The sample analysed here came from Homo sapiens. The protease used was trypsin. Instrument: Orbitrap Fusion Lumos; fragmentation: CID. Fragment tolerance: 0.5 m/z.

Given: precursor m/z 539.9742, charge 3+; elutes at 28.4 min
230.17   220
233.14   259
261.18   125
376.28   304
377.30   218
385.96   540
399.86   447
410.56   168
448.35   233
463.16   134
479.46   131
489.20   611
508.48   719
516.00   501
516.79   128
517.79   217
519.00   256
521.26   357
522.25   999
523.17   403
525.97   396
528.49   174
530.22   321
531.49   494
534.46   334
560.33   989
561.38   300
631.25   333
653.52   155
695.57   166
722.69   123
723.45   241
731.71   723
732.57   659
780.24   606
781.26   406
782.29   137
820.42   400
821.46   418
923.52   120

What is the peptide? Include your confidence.
RRPQPYPYPSK(tmt), high, 99%

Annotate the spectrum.
y1 = 376.28 | b9+++ = 385.96 | b6++ = 399.86 | b7++ = 448.35 | y2 = 463.16 | b8++ = 530.22 | y3 = 560.33 | y3 isotope = 561.38 | y9++ = 653.52 | y4 = 723.45 | y10++ = 731.71 | y5 = 820.42

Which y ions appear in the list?
y1, y2, y3, y4, y5, y9 and y10.

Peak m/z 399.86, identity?
The peak at m/z 399.86 is b6++: the first 6 residues (RRPQPY), charge 2+.